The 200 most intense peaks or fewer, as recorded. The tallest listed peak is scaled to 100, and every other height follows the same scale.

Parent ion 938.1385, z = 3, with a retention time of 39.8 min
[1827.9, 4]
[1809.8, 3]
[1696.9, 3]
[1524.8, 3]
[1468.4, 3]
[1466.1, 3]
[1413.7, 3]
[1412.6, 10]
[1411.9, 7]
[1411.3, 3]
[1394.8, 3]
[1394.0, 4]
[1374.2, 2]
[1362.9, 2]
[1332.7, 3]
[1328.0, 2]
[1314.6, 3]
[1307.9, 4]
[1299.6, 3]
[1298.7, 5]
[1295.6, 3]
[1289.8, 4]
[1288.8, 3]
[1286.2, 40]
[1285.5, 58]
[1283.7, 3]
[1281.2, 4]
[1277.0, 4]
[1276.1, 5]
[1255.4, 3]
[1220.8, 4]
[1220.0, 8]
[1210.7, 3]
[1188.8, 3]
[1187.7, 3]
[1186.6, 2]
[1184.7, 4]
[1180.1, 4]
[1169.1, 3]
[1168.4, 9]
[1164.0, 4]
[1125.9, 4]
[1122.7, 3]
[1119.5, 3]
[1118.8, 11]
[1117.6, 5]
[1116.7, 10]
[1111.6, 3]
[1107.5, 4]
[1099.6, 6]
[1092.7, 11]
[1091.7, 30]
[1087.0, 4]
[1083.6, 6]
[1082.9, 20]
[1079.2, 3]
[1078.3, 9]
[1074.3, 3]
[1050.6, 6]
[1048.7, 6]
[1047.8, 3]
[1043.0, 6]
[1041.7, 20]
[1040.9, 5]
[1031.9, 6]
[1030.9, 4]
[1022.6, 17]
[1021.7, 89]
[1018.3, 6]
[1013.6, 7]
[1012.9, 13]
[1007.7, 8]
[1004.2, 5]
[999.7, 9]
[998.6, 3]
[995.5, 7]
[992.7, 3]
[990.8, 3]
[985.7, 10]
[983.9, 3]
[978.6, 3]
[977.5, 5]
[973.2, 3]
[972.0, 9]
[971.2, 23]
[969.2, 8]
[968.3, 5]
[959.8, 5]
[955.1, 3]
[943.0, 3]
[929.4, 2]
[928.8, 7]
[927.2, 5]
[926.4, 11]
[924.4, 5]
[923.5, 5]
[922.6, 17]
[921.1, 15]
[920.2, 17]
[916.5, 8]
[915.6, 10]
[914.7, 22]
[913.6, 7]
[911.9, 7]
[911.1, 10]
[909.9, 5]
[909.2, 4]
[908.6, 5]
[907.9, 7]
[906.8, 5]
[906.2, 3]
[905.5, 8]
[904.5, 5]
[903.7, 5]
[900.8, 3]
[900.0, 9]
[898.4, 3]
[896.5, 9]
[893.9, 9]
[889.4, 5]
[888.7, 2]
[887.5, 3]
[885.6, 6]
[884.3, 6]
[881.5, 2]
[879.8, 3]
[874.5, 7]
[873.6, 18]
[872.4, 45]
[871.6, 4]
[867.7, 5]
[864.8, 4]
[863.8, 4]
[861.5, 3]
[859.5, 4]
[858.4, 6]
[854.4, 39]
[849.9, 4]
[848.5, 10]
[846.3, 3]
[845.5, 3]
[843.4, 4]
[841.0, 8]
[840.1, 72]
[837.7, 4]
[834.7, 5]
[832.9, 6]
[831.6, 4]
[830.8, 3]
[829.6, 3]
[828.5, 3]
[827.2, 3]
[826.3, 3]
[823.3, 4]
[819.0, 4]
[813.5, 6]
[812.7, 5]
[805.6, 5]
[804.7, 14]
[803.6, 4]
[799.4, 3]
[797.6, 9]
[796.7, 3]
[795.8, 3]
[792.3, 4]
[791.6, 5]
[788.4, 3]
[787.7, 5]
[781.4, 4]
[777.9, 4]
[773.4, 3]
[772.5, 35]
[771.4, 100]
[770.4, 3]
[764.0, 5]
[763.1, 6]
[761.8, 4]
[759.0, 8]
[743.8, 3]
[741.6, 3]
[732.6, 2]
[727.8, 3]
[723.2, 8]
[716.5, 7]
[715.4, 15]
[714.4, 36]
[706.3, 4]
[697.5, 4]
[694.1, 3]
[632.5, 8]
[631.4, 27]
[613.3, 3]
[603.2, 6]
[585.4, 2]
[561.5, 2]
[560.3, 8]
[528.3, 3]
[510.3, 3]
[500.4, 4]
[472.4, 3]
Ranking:
  YAPDLAPANEQQILTAMLTGPQNMPK (almost certain)
Mods: none; Theoretical neutral mass: 2811.3935 Da; Mass error: +0.0 ppm; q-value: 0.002; Source protein: Cytochrome bc1 complex cytochrome c subunit (qcrC, P9WP35); Species: Mycobacterium tuberculosis; Residues the ladder does not order: Y1-L5, P7-A8, N9-Q12, T15-A16, P21-N23, P25-K26
Labelled peaks: 560.3 (b5); 561.5 (b5 13C); 631.4 (b6); 632.5 (b6 13C); 714.4 (y6); 715.4 (y6 13C); 771.4 (y7); 772.5 (y7 13C); 799.4 (b8); 804.7 (b15-H2O 2+); 840.1 (b16-H2O 2+); 854.4 (y8-H2O); 872.4 (y8); 873.6 (y8 13C); 896.5 (b9-NH3); 914.7 (b17 2+); 971.2 (b18 2+); 985.7 (y9); 1021.7 (b19 2+); 1091.7 (y20 2+); 1116.7 (y10); 1117.6 (y10 13C); 1220.0 (b23 2+); 1285.5 (b24 2+); 1298.7 (b12); 1299.6 (b12 13C); 1524.8 (b14); 1696.9 (b16); 1827.9 (b17)

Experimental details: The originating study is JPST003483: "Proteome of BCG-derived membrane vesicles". The sample material stems from Mycobacterium tuberculosis variant bovis BCG. The peptides result from digestion with trypsin. The instrument in this experiment was LTQ Orbitrap Velos Pro. The fragment scans are low resolution (about ±0.5 m/z).